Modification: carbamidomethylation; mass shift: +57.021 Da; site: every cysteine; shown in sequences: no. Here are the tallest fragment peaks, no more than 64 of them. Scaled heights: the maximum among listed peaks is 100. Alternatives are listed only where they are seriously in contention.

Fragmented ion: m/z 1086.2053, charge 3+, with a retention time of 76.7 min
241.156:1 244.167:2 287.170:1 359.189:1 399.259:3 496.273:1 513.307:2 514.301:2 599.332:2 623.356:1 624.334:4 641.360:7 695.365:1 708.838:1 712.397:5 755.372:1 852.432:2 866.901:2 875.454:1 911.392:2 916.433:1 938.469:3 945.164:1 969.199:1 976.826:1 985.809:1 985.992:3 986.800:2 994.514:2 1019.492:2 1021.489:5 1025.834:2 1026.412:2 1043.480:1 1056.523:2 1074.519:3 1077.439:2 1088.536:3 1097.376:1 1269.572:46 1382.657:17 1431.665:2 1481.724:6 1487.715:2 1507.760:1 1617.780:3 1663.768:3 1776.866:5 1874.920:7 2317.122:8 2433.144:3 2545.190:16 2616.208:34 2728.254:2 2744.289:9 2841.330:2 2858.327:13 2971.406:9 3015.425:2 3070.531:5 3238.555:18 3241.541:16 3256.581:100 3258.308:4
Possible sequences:
* SVVLNQANNFQAM[+15.9949]TQLVIPEGEHFVDDPK - firm, 99%
Modified residues: oxidation on M13; Chemical formula: C143H222N38O47S; Mass error: +2.2 ppm; Intensity explained: 74%; Bond coverage: 15 of 28; Residues whose order the peaks leave open: S1-V2, F10-Q11, M13-L16, P19-E20, G21-D26, P28-K29
Ion assignments: 3256.581 is precursor; 1269.572 is y11; 2616.208 is y23; 1382.657 is y12; 2545.190 is y22; 2858.327 is y25; 2744.289 is y24; 2971.406 is y26; 2317.122 is y20; 1874.920 is b17; 641.360 is b6; 1481.724 is y13; 712.397 is b7; 1021.489 is y18++; 3070.531 is y27; 624.334 is b6-NH3; 985.992 is y17++; 399.259 is b4; 2841.330 is y25-NH3; 513.307 is b5; 244.167 is y2; 695.365 is b7-NH3; 496.273 is b5-NH3; 1043.480 is y9; 359.189 is y3; 623.356 is b6-H2O

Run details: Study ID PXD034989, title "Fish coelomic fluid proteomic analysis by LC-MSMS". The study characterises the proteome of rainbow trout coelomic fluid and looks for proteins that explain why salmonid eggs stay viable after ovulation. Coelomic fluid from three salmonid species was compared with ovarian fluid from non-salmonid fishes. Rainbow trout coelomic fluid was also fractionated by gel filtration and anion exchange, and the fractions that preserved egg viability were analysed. The protease here was trypsin. The instrument was timsTOF Pro.